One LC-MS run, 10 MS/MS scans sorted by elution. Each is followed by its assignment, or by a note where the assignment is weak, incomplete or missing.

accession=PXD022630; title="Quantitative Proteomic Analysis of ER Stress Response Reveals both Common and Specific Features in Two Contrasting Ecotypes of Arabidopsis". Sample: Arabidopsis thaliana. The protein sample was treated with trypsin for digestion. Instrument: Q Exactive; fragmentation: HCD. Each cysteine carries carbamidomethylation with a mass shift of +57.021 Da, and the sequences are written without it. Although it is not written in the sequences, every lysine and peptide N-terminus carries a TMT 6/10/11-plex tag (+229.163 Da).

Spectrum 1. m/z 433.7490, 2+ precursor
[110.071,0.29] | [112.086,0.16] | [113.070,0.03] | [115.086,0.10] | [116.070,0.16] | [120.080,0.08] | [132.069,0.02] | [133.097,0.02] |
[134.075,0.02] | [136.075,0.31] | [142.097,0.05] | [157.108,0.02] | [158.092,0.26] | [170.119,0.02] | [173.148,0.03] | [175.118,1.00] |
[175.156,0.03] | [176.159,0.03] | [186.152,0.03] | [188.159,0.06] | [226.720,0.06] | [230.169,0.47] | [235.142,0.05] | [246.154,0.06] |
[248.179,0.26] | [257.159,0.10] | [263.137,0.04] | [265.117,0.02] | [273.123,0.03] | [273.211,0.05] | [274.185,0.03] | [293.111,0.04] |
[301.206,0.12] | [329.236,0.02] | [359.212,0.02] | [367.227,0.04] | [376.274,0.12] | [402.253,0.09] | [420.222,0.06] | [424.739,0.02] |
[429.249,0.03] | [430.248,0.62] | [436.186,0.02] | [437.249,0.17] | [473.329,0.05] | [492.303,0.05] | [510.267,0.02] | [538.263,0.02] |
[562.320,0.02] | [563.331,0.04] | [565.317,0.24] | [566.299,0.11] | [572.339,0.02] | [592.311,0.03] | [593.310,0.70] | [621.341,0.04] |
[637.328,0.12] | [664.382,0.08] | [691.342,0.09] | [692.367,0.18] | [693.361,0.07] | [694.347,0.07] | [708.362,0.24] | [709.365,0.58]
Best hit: no peptide assigned
Neutral mass: 865.483 Da

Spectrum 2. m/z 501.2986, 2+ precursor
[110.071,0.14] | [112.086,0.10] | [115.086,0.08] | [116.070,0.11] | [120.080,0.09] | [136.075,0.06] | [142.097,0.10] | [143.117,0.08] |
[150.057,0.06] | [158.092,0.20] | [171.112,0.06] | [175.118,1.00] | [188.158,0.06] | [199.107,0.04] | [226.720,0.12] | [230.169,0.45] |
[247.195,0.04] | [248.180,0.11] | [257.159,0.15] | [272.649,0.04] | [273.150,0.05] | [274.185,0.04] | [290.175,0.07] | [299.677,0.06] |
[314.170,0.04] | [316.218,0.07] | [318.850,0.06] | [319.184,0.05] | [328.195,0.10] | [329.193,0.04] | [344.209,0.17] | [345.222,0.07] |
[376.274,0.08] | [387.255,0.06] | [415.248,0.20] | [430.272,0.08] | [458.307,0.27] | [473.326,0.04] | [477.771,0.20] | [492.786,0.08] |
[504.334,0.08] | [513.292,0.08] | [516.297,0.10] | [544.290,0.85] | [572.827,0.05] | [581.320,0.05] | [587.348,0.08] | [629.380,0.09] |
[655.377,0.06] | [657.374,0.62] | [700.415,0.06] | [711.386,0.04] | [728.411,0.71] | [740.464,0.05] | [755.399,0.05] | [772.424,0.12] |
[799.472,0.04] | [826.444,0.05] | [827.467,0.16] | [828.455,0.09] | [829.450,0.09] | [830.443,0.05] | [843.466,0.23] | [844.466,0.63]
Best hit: NAEIAVR
Confidence: high
Could also be: nothing close
Modified residues: only the fixed ones
Error: -4.2 ppm
Cleavages seen: 6 of 6
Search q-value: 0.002
Neutral mass: 1000.583 Da
Peak identities: 175.118 -> y1, 274.185 -> y2, 345.222 -> y3, 458.307 -> y4, 587.348 -> y5, 344.209 -> b1, 415.248 -> b2, 544.290 -> b3, 657.374 -> b4, 728.411 -> b5, 158.092 -> y1-NH3, 257.159 -> y2-NH3, 328.195 -> y3-NH3, 711.386 -> b5-NH3, 316.218 -> a1, 387.255 -> a2, 516.297 -> a3, 629.380 -> a4, 700.415 -> a5, 492.786 -> prec-NH3^2, 143.117 -> AV-CO internal, 171.112 -> AV internal, 314.170 -> AEI internal, 112.086 -> immonium R-NH3, 230.169 -> whole tag, 329.193 -> y3-NH3 iso1

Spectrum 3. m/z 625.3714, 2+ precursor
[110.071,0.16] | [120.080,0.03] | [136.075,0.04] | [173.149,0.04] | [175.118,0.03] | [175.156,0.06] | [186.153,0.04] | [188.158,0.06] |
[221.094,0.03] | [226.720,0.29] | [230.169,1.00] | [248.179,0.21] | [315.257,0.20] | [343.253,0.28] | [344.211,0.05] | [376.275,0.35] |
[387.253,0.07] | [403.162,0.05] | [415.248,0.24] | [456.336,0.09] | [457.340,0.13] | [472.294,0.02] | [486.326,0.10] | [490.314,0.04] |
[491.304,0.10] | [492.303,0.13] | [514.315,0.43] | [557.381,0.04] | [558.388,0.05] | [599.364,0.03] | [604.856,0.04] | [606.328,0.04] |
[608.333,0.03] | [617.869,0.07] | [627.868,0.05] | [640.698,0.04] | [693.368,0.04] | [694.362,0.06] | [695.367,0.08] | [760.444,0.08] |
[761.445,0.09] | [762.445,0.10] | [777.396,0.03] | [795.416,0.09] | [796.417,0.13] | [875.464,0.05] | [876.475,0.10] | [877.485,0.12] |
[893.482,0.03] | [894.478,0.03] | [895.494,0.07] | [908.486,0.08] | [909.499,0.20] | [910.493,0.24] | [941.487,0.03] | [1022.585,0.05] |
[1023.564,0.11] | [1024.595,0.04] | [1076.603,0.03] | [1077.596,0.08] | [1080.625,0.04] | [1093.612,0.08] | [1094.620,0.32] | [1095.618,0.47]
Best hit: ILTSDDK
Confidence: moderate
Could also be: nothing close
Neutral mass: 1248.728 Da
Peak identities: 376.275 -> y1, 491.304 -> y2, 606.328 -> y3, 343.253 -> b1, 456.336 -> b2, 557.381 -> b3, 315.257 -> a1, 230.169 -> whole tag

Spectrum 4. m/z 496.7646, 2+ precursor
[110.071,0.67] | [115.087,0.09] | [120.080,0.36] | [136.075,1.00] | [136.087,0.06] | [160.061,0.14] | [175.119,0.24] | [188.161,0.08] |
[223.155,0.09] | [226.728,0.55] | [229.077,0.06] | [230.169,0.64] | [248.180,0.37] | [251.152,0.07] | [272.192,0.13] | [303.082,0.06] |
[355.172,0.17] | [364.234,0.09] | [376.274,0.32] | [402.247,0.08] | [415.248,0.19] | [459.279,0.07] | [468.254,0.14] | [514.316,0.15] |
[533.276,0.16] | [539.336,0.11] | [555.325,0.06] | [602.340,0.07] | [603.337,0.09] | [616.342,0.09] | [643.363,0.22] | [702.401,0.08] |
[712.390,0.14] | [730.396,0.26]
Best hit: no peptide assigned
Neutral mass: 991.515 Da

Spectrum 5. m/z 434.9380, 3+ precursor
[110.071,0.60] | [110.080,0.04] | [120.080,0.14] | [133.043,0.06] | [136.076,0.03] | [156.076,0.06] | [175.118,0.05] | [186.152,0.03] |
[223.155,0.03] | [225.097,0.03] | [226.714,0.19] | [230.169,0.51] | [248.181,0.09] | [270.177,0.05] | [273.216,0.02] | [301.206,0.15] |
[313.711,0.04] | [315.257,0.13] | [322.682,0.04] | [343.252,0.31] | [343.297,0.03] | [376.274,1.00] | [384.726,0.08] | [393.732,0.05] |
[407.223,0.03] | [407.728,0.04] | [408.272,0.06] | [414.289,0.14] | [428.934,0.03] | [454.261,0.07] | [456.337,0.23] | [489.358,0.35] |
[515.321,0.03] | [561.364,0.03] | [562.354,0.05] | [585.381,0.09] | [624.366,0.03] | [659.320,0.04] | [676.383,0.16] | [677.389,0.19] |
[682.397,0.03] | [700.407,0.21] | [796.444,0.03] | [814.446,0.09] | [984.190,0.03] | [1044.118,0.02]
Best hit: ILEDNLK
Confidence: high
Could also be: nothing close
Modified residues: only the fixed ones
Error: -3.0 ppm
Cleavages seen: 6 of 6
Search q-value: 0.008
Protein match: ABC transporter E family member 2 (ABCE2, Q8LPJ4)
Neutral mass: 1301.792 Da
Peak identities: 376.274 -> y1, 489.358 -> y2, 343.252 -> b1, 456.337 -> b2, 585.381 -> b3, 700.407 -> b4, 814.446 -> b5, 682.397 -> b4-H2O, 796.444 -> b5-H2O, 315.257 -> a1, 428.934 -> prec-H2O^3, 230.169 -> whole tag

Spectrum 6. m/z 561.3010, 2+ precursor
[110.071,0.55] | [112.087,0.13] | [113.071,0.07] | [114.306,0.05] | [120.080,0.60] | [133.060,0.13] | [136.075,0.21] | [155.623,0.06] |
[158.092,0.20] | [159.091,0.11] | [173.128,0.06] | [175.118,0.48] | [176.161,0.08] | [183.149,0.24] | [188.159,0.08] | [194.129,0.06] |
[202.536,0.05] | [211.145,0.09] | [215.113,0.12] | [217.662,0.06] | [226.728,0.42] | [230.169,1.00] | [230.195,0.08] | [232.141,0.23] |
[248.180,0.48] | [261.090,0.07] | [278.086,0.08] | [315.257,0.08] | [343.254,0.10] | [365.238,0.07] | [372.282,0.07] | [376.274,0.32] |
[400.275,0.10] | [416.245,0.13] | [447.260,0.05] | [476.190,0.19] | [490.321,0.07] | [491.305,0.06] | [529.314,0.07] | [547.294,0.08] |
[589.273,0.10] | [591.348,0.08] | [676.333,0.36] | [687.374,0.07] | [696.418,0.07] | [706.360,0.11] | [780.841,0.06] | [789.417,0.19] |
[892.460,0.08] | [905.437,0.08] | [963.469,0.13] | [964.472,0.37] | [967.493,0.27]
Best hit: WMELTGR
Confidence: high
Could also be: nothing close
Modified residues: only the fixed ones
Error: -2.5 ppm
Cleavages seen: 6 of 6
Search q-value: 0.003
Neutral mass: 1120.587 Da
Peak identities: 175.118 -> y1, 232.141 -> y2, 706.360 -> y6, 416.245 -> b1, 547.294 -> b2, 676.333 -> b3, 789.417 -> b4, 158.092 -> y1-NH3, 215.113 -> y2-NH3, 112.087 -> immonium R-NH3, 159.091 -> immonium W, 230.169 -> whole tag

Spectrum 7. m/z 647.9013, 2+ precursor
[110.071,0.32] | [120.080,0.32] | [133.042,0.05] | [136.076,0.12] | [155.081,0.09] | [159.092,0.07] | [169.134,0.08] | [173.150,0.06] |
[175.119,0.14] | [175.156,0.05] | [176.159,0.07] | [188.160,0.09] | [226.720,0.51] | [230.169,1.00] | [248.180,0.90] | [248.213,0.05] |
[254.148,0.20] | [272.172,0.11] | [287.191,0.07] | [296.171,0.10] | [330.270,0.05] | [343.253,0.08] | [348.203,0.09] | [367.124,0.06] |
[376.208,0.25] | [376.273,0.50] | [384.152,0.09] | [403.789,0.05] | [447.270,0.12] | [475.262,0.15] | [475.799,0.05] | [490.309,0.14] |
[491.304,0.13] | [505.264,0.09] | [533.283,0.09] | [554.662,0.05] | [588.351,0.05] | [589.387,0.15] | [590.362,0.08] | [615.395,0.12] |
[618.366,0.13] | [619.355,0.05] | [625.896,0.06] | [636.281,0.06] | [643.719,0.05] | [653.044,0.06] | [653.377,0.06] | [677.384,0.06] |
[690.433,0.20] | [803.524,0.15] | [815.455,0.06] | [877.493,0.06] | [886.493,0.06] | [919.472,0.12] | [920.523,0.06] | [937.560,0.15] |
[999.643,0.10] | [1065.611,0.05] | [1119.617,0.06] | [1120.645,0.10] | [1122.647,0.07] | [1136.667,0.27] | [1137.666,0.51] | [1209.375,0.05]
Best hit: none found
Neutral mass: 1293.788 Da

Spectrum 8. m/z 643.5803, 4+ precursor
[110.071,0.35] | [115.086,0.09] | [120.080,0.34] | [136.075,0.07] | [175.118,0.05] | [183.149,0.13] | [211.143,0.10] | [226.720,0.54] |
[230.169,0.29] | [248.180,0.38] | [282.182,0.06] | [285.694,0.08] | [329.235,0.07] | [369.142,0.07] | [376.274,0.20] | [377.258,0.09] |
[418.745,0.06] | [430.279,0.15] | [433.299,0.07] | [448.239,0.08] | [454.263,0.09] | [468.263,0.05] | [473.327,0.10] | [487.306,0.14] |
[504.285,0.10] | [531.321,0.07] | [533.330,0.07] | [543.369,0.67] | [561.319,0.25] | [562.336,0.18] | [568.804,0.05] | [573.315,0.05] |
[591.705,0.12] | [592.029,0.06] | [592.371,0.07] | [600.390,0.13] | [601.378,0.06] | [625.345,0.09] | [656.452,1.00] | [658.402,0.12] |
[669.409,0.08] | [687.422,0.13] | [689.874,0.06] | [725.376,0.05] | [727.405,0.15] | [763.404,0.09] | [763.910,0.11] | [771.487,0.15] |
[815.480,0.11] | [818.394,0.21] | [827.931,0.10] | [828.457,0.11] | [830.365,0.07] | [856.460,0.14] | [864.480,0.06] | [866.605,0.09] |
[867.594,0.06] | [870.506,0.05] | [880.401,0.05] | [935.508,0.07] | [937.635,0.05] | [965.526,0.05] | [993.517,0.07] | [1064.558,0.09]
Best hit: unknown
Neutral mass: 2570.292 Da

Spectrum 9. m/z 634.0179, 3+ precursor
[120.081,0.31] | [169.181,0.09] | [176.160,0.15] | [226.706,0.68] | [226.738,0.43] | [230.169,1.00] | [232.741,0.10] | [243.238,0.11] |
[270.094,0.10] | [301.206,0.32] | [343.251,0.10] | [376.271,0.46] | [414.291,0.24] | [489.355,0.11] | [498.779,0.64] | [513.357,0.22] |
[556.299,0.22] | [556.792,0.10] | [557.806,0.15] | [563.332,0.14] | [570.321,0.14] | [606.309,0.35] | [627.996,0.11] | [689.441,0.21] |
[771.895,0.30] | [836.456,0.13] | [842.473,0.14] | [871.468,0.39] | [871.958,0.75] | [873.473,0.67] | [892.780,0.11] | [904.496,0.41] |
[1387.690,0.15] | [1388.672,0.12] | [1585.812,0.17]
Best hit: unassigned
Neutral mass: 1899.032 Da

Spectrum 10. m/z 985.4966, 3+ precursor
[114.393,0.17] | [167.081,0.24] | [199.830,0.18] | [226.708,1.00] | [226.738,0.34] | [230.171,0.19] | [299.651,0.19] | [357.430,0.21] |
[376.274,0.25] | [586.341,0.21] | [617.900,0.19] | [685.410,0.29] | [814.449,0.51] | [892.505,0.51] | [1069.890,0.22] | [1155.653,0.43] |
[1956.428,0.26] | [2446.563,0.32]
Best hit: ENIVEILDPSLCGDYDPNSAFK
Confidence: high
Could also be: nothing close
Modified residues: only the fixed ones
Error: -3.6 ppm
Cleavages seen: 6 of 21
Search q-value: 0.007
Neutral mass: 2953.468 Da
Peak identities: 376.274 -> y1, 892.505 -> y6, 586.341 -> b3, 685.410 -> b4, 814.449 -> b5, 1155.653 -> b8, 230.171 -> whole tag